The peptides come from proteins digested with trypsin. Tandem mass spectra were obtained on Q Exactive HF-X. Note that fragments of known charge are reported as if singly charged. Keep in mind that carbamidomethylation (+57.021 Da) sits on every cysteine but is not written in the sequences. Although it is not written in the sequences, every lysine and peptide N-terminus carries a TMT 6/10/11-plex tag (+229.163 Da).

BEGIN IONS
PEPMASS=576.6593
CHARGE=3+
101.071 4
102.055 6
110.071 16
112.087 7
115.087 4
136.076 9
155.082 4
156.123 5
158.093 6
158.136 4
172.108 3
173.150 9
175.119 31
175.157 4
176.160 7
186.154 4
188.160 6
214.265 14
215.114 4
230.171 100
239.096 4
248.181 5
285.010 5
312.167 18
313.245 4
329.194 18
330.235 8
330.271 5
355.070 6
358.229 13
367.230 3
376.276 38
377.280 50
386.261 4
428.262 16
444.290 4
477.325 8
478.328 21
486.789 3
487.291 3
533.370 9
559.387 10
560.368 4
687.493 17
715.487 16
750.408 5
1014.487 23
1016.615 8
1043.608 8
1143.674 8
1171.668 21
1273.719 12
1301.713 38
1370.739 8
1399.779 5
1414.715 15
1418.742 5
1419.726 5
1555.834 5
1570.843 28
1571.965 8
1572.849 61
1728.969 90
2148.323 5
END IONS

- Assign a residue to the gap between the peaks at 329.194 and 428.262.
  Taking the difference yields 99.068, in agreement with valine (V), residue mass 99.068.

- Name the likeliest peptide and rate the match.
  QKPCAQEVPGR
Assignment confidence: 0.99

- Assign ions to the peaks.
  175.12: y1+, 329.19: y3+, 428.26: y4+, 1370.74: y10+, 358.23: b1+, 715.49: b2+, 486.79: b4++, 1043.61: b5+, 1171.67: b6+, 1399.78: b8+, 158.09: y1-NH3+, 215.11: y2-NH3+, 312.17: y3-NH3+, 330.24: a1+, 687.49: a2+, 1143.67: a6+, 101.07: Q immonium, 102.06: E immonium, 112.09: R-NH3 immonium, 230.17: tag ion, 487.29: b4++ iso1